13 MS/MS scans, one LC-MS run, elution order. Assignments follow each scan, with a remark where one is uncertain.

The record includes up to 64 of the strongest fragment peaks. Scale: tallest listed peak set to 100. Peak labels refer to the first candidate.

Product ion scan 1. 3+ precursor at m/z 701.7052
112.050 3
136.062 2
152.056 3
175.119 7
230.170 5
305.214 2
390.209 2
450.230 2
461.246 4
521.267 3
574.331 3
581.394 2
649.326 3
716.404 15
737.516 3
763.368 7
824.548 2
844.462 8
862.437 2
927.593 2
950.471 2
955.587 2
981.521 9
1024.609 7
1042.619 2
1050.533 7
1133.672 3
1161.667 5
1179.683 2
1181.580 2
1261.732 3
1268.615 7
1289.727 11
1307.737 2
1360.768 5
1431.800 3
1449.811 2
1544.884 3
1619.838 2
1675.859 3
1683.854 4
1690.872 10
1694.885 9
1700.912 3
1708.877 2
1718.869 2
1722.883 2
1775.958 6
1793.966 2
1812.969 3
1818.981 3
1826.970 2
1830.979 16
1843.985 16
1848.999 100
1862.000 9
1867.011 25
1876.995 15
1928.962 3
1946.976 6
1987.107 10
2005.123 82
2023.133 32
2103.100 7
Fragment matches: y7 at 716.404, b6-H3PO4 at 1289.727, y9 at 981.521, y8 at 844.462, parent at 2103.100, b4-H3PO4 at 1024.609, y10-H3PO4 at 1050.533, y1 at 175.119, y12-H3PO4 at 1268.615, b5-H3PO4 at 1161.667, b7-H3PO4 at 1360.768, y4 at 461.246, y5 at 574.331, b1 at 737.516, b8-H3PO4 at 1431.800, b9-H3PO4 at 1544.884, b3 at 955.587, b2 at 824.548, y11-H3PO4 at 1181.580, a3 at 927.593, tag ion at 305.214, y3 at 390.209
Leading candidate: (+304.21)-K(+304.21)SMS(+79.97)HQAAIASQR (very high, 99%)
Backbone bonds with an ion: 10 of 12
From protein: Similar to Vacuolar protein sorting 26 homolog (VPS26 protein homolog), isoform CRA_a (Vps26b, M0R4K2)
Organism: Rattus norvegicus

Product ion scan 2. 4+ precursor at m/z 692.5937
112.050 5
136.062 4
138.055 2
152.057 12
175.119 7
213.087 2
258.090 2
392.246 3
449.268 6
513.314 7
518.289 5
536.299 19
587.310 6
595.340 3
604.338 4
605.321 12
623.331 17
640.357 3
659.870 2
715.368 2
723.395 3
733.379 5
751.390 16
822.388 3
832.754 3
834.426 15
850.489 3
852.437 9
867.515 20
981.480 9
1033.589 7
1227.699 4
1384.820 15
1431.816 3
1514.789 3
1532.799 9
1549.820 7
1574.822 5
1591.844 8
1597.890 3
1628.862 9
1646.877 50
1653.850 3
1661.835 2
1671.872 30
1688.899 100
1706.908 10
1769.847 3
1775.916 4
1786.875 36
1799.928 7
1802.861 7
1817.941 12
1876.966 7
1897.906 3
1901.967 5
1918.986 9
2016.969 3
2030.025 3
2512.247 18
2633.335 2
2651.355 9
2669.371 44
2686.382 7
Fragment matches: y14-H3PO4 at 1688.899, y14 at 1786.875, y7 at 867.515, b3 at 536.299, b4 at 623.331, b5 at 751.390, b6-H2O at 834.426, y15-H3PO4 at 1817.941, b4-H2O at 605.321, y16-H3PO4 at 1918.986, b7 at 981.480, b6 at 852.437, y13-H3PO4 at 1591.844, y4 at 513.314, y1 at 175.119, y9-H3PO4 at 1033.589, b14-H3PO4 at 1802.861, b2 at 449.268, b3-H2O at 518.289, b5-H2O at 733.379, y16 at 2016.969, y12-H3PO4 at 1431.816, b1 at 392.246, a4 at 595.340, y14-NH3 at 1769.847, y15-H2O at 1897.906, a5 at 723.395, y7-NH3 at 850.489, y11-H3PO4++ at 659.870, PC(+57.02) internal at 258.090
Leading candidate: (+304.21)-SGSSQTEPC(+57.02)LERPS(+79.97)PTRPLQR (very high, 99%)
Backbone bonds with an ion: 10 of 20

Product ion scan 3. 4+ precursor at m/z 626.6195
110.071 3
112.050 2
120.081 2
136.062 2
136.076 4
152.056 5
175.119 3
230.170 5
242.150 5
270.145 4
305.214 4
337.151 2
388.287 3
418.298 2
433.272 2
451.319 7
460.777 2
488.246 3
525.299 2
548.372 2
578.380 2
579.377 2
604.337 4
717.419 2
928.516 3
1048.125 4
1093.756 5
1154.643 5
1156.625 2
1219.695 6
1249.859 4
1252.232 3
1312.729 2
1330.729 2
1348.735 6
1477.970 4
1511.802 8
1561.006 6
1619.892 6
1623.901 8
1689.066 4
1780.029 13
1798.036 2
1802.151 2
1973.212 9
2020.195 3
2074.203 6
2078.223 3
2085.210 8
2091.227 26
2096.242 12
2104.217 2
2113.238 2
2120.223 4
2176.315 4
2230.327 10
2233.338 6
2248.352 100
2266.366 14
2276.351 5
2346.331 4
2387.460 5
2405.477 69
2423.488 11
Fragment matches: y12-H3PO4 at 1973.212, y1 at 451.319, y8-H3PO4 at 1561.006, y4 at 1093.756, b3 at 604.337, tag ion at 305.214, y7 at 1477.970, y9-H3PO4 at 1689.066, y5 at 1249.859, parent++ at 1252.232, b6-H3PO4 at 928.516, b9-H3PO4 at 1312.729, b4 at 717.419, b1 at 433.272, y10-H3PO4 at 1802.151, b8-H3PO4 at 1156.625
Leading candidate: (+304.21)-QGNIQT(+79.97)LDRPIK(+304.21)K(+304.21) (high, 90%)
Backbone bonds with an ion: 7 of 12

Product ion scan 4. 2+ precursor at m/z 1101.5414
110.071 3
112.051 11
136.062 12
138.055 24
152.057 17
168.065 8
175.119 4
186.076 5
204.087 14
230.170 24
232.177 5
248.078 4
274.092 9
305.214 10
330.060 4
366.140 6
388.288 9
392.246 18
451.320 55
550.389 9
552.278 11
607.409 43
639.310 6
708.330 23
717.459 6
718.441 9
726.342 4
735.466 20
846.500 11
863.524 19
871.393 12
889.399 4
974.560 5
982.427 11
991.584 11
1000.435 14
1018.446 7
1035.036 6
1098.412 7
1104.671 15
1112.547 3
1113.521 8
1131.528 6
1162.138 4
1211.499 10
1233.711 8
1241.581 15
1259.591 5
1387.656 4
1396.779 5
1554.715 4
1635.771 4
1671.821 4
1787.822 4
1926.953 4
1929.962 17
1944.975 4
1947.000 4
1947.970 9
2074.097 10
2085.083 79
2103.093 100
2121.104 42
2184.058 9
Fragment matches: y1 at 451.320, y3 at 607.409, b4-H3PO4 at 708.330, y4 at 735.466, y5 at 863.524, b1 at 392.246, b8-H3PO4 at 1241.581, y7 at 1104.671, b6-H3PO4 at 1000.435, b5-H3PO4 at 871.393, b2 at 552.278, y6 at 991.584, y5-NH3 at 846.500, tag ion at 305.214, b7 at 1211.499, y2 at 550.389, y4-NH3 at 718.441, y8 at 1233.711, b7-H3PO4 at 1113.521, b6 at 1098.412, b3 at 639.310, y4-H2O at 717.459, y9 at 1396.779, y6-NH3 at 974.560, b11-H3PO4 at 1554.715
Leading candidate: (+304.21)-SC(+57.02)SS(+79.97)YELQQQGVK(+304.21) (very high, 98%)
Backbone bonds with an ion: 12 of 12
From protein: Muscarinic acetylcholine receptor M3 (Chrm3, P08483)
Organism: Rattus norvegicus

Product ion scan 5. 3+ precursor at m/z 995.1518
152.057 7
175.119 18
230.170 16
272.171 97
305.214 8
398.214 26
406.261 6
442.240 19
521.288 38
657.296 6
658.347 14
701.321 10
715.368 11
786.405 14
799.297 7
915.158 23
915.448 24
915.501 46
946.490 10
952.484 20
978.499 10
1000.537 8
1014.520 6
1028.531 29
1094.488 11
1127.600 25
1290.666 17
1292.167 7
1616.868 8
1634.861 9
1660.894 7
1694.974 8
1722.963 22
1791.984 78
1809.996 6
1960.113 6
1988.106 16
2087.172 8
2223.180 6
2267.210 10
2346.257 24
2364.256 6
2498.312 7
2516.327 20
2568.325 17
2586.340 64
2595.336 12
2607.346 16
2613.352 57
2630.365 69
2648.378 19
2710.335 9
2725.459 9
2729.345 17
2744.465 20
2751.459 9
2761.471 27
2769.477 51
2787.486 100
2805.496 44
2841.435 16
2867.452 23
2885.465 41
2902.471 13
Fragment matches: y2 at 272.171, b11-H3PO4 at 1791.984, b2 at 521.288, b7 at 1028.531, b8 at 1127.600, b17-H3PO4 at 2346.257, b6 at 915.448, b10 at 1722.963, y4-H3PO4 at 442.240, y1 at 175.119, b9 at 1290.666, b13-H3PO4 at 1988.106, b3 at 658.347, b5 at 786.405, b4 at 715.368, y10 at 1094.488, y7-H3PO4 at 701.321, b14-H3PO4 at 2087.172, tag ion at 305.214, a10 at 1694.974, a7 at 1000.537, y7 at 799.297, b1 at 406.261
Leading candidate: (+304.21)-TDHGAEIVYK(+304.21)S(+79.97)PVVSGDTS(+79.97)PR (high, 95%)
Backbone bonds with an ion: 14 of 20

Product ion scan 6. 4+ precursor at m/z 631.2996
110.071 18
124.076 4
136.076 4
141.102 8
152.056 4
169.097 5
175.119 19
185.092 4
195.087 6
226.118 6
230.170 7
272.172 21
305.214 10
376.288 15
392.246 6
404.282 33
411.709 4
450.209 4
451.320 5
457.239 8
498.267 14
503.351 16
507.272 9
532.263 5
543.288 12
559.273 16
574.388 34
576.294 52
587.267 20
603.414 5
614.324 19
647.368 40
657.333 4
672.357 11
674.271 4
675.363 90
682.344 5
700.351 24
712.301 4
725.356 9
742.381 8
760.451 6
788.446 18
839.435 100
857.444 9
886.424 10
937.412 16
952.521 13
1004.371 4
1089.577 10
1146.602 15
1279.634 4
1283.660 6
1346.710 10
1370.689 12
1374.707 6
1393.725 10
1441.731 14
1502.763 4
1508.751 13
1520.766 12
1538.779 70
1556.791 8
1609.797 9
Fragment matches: y8-H3PO4 at 839.435, b4-H3PO4 at 675.363, y15-H3PO4 at 1538.779, b3-H3PO4 at 576.294, PASHGH internal at 587.267, y6-H3PO4 at 614.324, y1 at 175.119, immonium H at 110.071, b5-H3PO4 at 788.446, y8 at 937.412, y11-H3PO4 at 1146.602, y14-H3PO4 at 1441.731, y9-H3PO4 at 952.521, y5-H3PO4 at 543.288, y13-H3PO4 at 1370.689, b5 at 886.424, y10-H3PO4 at 1089.577, tag ion at 305.214, b2 at 507.272, y7-H3PO4 at 742.381, PA-CO internal at 141.102, y12-H3PO4 at 1283.660, HG internal at 195.087, PQ internal at 226.118, b1 at 392.246, b11-H3PO4 at 1374.707, PA internal at 169.097, PASHG internal at 450.209, y6 at 712.301, b3 at 674.271
Leading candidate: (+304.21)-SDS(+79.97)VLPASHGHLPQAGS(+79.97)LER (very high, 99%)
Backbone bonds with an ion: 7 of 19
From protein: Misshapen-like kinase 1 (Mink1, F1LP90)
Organism: Rattus norvegicus

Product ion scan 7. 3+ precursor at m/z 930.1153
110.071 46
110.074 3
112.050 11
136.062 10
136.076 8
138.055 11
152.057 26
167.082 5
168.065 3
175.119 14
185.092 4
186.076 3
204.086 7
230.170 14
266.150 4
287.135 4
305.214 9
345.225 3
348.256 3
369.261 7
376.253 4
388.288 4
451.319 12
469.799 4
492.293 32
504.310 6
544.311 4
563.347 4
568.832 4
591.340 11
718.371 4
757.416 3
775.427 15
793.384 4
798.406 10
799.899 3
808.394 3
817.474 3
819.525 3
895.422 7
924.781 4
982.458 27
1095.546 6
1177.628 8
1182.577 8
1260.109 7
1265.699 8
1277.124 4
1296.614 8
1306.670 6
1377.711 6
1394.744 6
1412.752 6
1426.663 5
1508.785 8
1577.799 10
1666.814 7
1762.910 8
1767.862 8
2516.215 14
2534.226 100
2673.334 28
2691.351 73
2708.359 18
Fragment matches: y4 at 492.293, y9 at 982.458, y1 at 175.119, b9-H3PO4++ at 798.406, tag ion at 305.214, y12 at 1296.614, y11 at 1182.577, b6-H3PO4 at 1265.699, b8-H3PO4 at 1508.785, y8 at 895.422, b1++ at 369.261, b4-H3PO4++ at 504.310, y10 at 1095.546, b7-H3PO4 at 1394.744, b3++ at 469.799, b5-H3PO4++ at 568.832, y3 at 345.225, y7 at 808.394
Leading candidate: (+304.21)-K(+304.21)SNS(+79.97)EEENSISSNSDFGLR (high, 95%)
Backbone bonds with an ion: 11 of 18
From protein: Sterile alpha motif domain containing 9 like (Samd9l, A0A8I6AKY8)
Organism: Rattus norvegicus

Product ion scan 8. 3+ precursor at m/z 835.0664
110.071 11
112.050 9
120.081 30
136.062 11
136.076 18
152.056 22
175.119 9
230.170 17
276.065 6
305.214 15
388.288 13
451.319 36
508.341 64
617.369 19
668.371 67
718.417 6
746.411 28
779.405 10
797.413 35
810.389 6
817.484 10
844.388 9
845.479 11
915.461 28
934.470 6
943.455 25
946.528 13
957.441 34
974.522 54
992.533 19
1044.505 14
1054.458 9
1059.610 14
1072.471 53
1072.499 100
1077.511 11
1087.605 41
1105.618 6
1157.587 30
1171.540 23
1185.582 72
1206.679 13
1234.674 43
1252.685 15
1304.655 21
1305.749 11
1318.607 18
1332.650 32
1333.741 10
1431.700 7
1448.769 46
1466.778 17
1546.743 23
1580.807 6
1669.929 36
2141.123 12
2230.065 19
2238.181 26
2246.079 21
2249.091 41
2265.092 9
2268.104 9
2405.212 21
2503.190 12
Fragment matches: b6 at 1072.499, b7 at 1185.582, y3 at 668.371, y2 at 508.341, b6-H3PO4 at 974.522, y6 at 1072.471, b10-H3PO4 at 1448.769, b8-H3PO4 at 1234.674, b7-H3PO4 at 1087.605, y1 at 451.319, y4 at 797.413, y5 at 957.441, b8 at 1332.650, immonium F at 120.081, a7 at 1157.587, b4-H3PO4 at 746.411, a5 at 915.461, b5 at 943.455, b10 at 1546.743, y7 at 1171.540, a8 at 1304.655, b3-H3PO4 at 617.369, y8 at 1318.607, tag ion at 305.214, a6 at 1044.505, parent at 2503.190, b5-H3PO4 at 845.479, y4-H2O at 779.405, b9-H3PO4 at 1333.741, b4 at 844.388, y6-H2O at 1054.458, DC(+57.02) internal at 276.065
Leading candidate: (+304.21)-RSS(+79.97)EVEIFVDC(+57.02)EC(+57.02)GK(+304.21) (low, 55%) or (+304.21)-RS(+79.97)SEVEIFVDC(+57.02)EC(+57.02)GK(+304.21) (low, 45%)
The fragments leave the site open.
From protein: Tryptophan 5-hydroxylase 2 (Tph2, Q8CGU9)
Organism: Rattus norvegicus

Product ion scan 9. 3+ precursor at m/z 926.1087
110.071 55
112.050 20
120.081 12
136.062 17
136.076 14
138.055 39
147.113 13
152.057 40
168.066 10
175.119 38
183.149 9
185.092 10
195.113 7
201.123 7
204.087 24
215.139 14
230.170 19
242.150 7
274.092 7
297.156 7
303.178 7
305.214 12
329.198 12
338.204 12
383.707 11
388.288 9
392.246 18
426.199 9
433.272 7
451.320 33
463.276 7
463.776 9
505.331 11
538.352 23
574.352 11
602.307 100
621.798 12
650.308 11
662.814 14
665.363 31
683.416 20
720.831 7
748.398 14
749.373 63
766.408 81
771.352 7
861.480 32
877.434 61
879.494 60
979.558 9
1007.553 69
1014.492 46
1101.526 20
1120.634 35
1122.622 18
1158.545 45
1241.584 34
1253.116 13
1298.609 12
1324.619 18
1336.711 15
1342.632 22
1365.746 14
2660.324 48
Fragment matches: y5 at 602.307, b4 at 766.408, b6 at 1007.553, y6 at 749.373, y7 at 877.434, b5 at 879.494, immonium H at 110.071, y8 at 1014.492, y10 at 1158.545, y1 at 175.119, b7 at 1120.634, y11-H3PO4 at 1241.584, b5-H2O at 861.480, b3 at 665.363, y12-H3PO4 at 1342.632, y9 at 1101.526, b1 at 392.246, b9 at 1336.711, b4-H2O at 748.398, TL internal at 215.139, immonium F at 120.081, tag ion at 305.214, b2 at 505.331, a6 at 979.558, LQ internal at 242.150, y2 at 303.178
Leading candidate: (+304.21)-SIC(+57.02)TLQITDTT(+79.97)GSHQFPAMQR (high, 90%) or (+304.21)-SIC(+57.02)TLQITDT(+79.97)TGSHQFPAMQR (very low, 5%)
The fragments leave the site open.
Backbone bonds with an ion: 16 of 20

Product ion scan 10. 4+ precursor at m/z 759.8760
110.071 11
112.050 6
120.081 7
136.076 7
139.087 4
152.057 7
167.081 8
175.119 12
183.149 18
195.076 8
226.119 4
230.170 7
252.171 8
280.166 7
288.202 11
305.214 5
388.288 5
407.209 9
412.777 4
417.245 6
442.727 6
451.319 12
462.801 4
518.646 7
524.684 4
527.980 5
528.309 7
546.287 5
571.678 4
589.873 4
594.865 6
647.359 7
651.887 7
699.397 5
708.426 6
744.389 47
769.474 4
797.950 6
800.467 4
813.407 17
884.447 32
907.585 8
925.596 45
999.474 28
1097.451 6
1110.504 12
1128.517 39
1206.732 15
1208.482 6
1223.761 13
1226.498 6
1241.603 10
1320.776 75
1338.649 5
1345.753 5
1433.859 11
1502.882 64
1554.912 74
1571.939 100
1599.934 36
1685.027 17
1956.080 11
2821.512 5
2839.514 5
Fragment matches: b7 at 1320.776, b9-H3PO4 at 1502.882, y6 at 744.389, b3 at 925.596, y10-H3PO4 at 1128.517, b10-H3PO4 at 1599.934, y8-H3PO4 at 884.447, y9-H3PO4 at 999.474, y7-H3PO4 at 813.407, b6 at 1206.732, y1 at 175.119, y2 at 288.202, b8 at 1433.859, y11-H3PO4 at 1241.603, y7-H3PO4++ at 407.209, b3-H2O at 907.585, b7-H2O++ at 651.887, y10-H2O at 1208.482, y8-H3PO4++ at 442.727, y3 at 417.245, b6-H2O++ at 594.865, y9 at 1097.451, y10 at 1226.498, b8-H2O++ at 708.426, tag ion at 305.214, y4 at 546.287, y12-H3PO4 at 1338.649, b10-H3PO4++ at 800.467, b2++ at 412.777
Leading candidate: (+304.21)-SK(+304.21)TPPSNLS(+79.97)PIEDAS(+79.97)PTEELR (high, 90%) or (+304.21)-SK(+304.21)TPPS(+79.97)NLSPIEDAS(+79.97)PTEELR (very low, 5%)
The fragments leave the site open.
Backbone bonds with an ion: 12 of 20
From protein: Protein bassoon (Bsn, O88778)
Organism: Rattus norvegicus

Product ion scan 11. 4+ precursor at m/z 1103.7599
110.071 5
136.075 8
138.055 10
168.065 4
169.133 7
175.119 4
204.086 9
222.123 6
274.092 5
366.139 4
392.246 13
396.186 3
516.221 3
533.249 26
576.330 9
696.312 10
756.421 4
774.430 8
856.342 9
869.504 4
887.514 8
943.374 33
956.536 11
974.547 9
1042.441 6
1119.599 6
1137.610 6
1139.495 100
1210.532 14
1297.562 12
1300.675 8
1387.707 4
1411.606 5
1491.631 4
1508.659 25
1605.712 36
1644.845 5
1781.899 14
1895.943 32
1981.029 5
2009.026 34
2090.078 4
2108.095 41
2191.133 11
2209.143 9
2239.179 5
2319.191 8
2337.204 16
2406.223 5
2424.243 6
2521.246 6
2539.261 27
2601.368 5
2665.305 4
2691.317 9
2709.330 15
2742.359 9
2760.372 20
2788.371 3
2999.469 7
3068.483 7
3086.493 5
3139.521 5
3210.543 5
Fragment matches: y9 at 1139.495, b17 at 2108.095, y14 at 1605.712, b16 at 2009.026, y7 at 943.374, b15 at 1895.943, b21 at 2539.261, y4 at 533.249, y13 at 1508.659, b19 at 2337.204, b23-H3PO4 at 2709.330, b14 at 1781.899, y10 at 1210.532, b1 at 392.246, y11 at 1297.562, b7-H2O at 956.536, b18-H2O at 2191.133, y5 at 696.312, b18 at 2209.143, y6 at 856.342, b3 at 576.330, b7 at 974.547, immonium Y at 136.075, b19-H2O at 2319.191, b6 at 887.514, b9 at 1300.675, b5 at 774.430, b8-H2O at 1119.599, b20 at 2424.243, b21-H2O at 2521.246, b8 at 1137.610, y8 at 1042.441, a16 at 1981.029, b13 at 1644.845, y12 at 1411.606, immonium H at 110.071, b20-H2O at 2406.223, b5-H2O at 756.421, y13-NH3 at 1491.631, y1 at 175.119, b17-H2O at 2090.078, b6-H2O at 869.504, b10 at 1387.707, y4-NH3 at 516.221, PPNS internal at 396.186
Leading candidate: (+304.21)-SPSPTLSYYSSGLHNIVTQSDTS(+79.97)PPNSAPVSC(+57.02)YPC(+57.02)TR (moderate, 75%) or (+304.21)-SPSPTLSYYSSGLHNIVTQS(+79.97)DTSPPNSAPVSC(+57.02)YPC(+57.02)TR (very low, 20%)
The fragments leave the site open.

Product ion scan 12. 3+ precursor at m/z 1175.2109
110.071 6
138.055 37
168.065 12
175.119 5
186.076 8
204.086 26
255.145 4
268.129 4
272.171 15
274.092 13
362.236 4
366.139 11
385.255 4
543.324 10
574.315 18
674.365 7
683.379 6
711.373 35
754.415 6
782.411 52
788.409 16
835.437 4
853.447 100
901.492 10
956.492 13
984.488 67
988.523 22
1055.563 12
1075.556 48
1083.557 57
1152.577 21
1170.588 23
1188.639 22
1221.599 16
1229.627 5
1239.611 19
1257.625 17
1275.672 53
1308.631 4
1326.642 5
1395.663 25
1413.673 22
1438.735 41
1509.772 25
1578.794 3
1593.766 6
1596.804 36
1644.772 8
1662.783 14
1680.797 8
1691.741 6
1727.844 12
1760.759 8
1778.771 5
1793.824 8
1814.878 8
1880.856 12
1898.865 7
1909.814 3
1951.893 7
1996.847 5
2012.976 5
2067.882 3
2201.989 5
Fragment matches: b6 at 853.447, b7 at 984.488, b8 at 1083.557, y12 at 1275.672, b5 at 782.411, y10 at 1075.556, y13 at 1438.735, y15 at 1596.804, b4 at 711.373, y14 at 1509.772, b9 at 1170.588, b12-H3PO4 at 1413.673, y11 at 1188.639, y9 at 988.523, b9-H2O at 1152.577, b10-H2O at 1239.611, b3 at 574.315, b10 at 1257.625, y7 at 788.409, y2 at 272.171, a7 at 956.492, y16 at 1727.844, a8 at 1055.563, y5 at 543.324, y8 at 901.492, y17 at 1814.878, y6 at 674.365, immonium H at 110.071, a5 at 754.415, b14-H2O at 1691.741, a4 at 683.379, a10 at 1229.627, b17-H2O at 1996.847, y19 at 2012.976, b15-H2O at 1778.771, b11-H2O at 1326.642, y1 at 175.119, y2-NH3 at 255.145, y3 at 385.255, b6-H2O at 835.437, b1 at 362.236, b18-H2O at 2067.882, b16-H2O at 1909.814, y15-H2O at 1578.794
Leading candidate: (+304.21)-GPDHAAMVSSSS(+79.97)PTSMSAYSLSSLNMGTLPR (moderate, 70%) or (+304.21)-GPDHAAMVSSS(+79.97)SPTSMSAYSLSSLNMGTLPR (very low, 25%)
The fragments leave the site open.
From protein: Glutamate receptor interacting protein 1 (Grip1, A0A0G2K6Y0)
Organism: Rattus norvegicus

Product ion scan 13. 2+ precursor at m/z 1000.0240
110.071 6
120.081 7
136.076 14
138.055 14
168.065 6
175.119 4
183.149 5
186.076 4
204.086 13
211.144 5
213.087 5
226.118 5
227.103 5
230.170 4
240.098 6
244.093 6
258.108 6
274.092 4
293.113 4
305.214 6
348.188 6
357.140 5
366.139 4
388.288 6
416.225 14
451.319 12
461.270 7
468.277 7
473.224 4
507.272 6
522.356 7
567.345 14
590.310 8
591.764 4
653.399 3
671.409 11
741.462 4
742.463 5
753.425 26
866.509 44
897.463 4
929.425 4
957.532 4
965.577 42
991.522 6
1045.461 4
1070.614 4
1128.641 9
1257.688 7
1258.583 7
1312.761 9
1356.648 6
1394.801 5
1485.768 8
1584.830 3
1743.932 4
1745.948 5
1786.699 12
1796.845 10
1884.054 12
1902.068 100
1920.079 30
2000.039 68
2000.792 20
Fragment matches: y4 at 416.225, b3-H3PO4 at 590.310, b8 at 1258.583, b2 at 507.272, tag ion at 305.214, y13-H3PO4 at 1394.801, y9 at 957.532, y7 at 741.462, y1 at 175.119, y10 at 1070.614, b5 at 929.425
Leading candidate: (+304.21)-SDT(+79.97)LQITDLLVPGSR (high, 90%)
Backbone bonds with an ion: 6 of 14
From protein: Microtubule-associated protein 2 (Map2, P15146)
Organism: Rattus norvegicus

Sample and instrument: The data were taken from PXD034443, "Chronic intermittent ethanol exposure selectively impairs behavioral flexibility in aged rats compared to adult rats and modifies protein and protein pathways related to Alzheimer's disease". The sample was taken from Rattus norvegicus. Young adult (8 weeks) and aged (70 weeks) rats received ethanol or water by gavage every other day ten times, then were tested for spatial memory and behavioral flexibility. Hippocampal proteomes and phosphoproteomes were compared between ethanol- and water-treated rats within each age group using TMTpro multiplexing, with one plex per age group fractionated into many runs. The sample: material: hippocampus; time: young adult (8 weeks old at start); extract: phosphopeptide enrichment; tmt mix: ethanol gavage and water gavage rats; fraction: 10. Digestion enzyme: trypsin. Source instrument: Q Exactive HF.